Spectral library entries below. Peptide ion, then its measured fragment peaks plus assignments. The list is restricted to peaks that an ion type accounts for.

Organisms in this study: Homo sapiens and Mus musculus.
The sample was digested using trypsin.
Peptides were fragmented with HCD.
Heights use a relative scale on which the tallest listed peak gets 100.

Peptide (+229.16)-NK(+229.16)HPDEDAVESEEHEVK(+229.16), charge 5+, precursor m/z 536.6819
110.071 / 27 <imm(H)>
185.092 / 4 <internal-PD-CO>
187.071 / 4 <internal-DA>
199.071 / 5 <internal-ES-H2O>
213.086 / 13 <internal-PD>
217.081 / 5 <internal-ES>
230.169 / 20 <tag ion>
249.097 / 8 <internal-EH-H2O>
267.108 / 11 <internal-EH>
342.129 / 4 <internal-PDE>
350.874 / 17 <b5^3>
351.239 / 20 <b2^2>
360.106 / 3 <internal-DED>
371.225 / 24 <y4^2>
376.275 / 30 <y1>
378.142 / 3 <internal-EEH-H2O>
393.889 / 3 <b6^3>
396.152 / 4 <internal-EEH>
419.768 / 100 <b3^2>
432.231 / 35 <b7^3>
435.747 / 8 <y5^2>
455.910 / 13 <b8^3>
457.155 / 9 <internal-PDED>
475.344 / 42 <y2>
483.181 / 4 <internal-SEEH>
500.271 / 3 <y6^2>
525.806 / 15 <b5^2>
528.190 / 4 <internal-PDEDA>
543.785 / 17 <y7^2>
586.377 / 3 <y3-H2O>
599.299 / 17 <y8-H2O^2>
604.387 / 34 <y3>
608.306 / 28 <y8^2>
647.842 / 55 <b7^2>
657.841 / 11 <y9^2>
683.361 / 34 <b8^2>
693.355 / 6 <y10^2>
732.894 / 9 <b9^2>
741.445 / 12 <y4>
750.875 / 6 <y11^2>
751.371 / 7 <y11^2+i>
797.417 / 6 <b10^2>
815.399 / 4 <y12^2>
831.932 / 4 <b11-H2O^2>
870.490 / 5 <y5>
872.911 / 6 <y13^2>
1086.557 / 4 <y7>
1215.607 / 3 <y8>
Estimated confidence: high

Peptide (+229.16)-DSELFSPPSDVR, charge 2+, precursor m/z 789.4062
120.081 / 3 <imm(F)>
158.093 / 4 <y1-NH3>
175.119 / 23 <y1>
230.170 / 65 <tag ion>
257.160 / 6 <y2-NH3>
274.187 / 100 <y2>
300.119 / 5 <internal-PSD>
345.197 / 15 <b1>
397.172 / 13 <internal-PPSD>
404.235 / 3 <a2>
432.235 / 4 <b2>
533.273 / 9 <a3>
561.272 / 30 <b3>
646.362 / 6 <a4>
653.326 / 9 <y6-NH3>
670.353 / 14 <y6>
674.354 / 27 <b4>
757.386 / 8 <y7>
780.393 / 6 <precursor-H2O^2>
793.431 / 8 <a5>
821.422 / 22 <b5>
880.465 / 6 <a6>
887.428 / 3 <y8-NH3>
890.448 / 8 <b6-H2O>
904.450 / 6 <y8>
908.452 / 26 <b6>
1017.534 / 8 <y9>
1233.601 / 11 <y11>
1304.613 / 10 <b10>
Estimated confidence: high

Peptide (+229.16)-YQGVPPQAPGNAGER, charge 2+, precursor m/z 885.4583
175.118 / 21 <y1>
230.169 / 68 <tag ion>
365.238 / 17 <a1>
393.233 / 32 <b1>
521.290 / 24 <b2>
578.313 / 77 <b3>
649.386 / 79 <a4>
677.382 / 75 <b4>
700.341 / 17 <y7>
771.378 / 17 <y8>
996.482 / 15 <y10>
1076.507 / 23 <y11-NH3>
1093.531 / 100 <y11>
Estimated confidence: high